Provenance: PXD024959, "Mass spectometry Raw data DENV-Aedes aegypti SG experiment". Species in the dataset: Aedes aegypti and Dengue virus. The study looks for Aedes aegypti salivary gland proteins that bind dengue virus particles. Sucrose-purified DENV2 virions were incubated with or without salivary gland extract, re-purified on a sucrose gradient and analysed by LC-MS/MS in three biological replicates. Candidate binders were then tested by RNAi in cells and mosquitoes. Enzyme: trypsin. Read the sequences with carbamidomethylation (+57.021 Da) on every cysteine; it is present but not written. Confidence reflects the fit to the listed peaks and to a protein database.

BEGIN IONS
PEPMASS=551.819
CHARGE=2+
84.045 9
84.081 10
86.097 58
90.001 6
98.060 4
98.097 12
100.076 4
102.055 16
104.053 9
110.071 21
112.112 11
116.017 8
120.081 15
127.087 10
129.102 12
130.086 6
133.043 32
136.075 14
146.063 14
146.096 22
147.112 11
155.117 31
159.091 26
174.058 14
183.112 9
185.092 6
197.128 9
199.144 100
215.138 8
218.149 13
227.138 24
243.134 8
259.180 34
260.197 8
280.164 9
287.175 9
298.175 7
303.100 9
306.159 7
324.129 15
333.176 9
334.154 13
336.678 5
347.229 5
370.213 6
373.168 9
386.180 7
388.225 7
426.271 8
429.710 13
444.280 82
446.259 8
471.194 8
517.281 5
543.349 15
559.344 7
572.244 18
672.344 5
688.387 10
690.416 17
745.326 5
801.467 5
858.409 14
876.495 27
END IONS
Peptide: (+26.02)-TVWFVPSIK
P(correct): 75%
Other contenders: another sequence or form 25%
Ions assigned:
immonium K-NH3 84.081
immonium L/I 86.097
a1 100.076
immonium F 120.081
y1-H2O 129.102
y1-NH3 130.086
y1 147.112
immonium W 159.091
internal-PS 185.092
internal-VP 197.128
a2 199.144
b2 227.138
y2 260.197
internal-PSI-H2O 280.164
internal-PSI 298.175
internal-WF-CO 306.159
internal-WF 334.154
y3 347.229
y4-H2O 426.271
y4 444.280
y5 543.349
y6 690.416
y7 876.495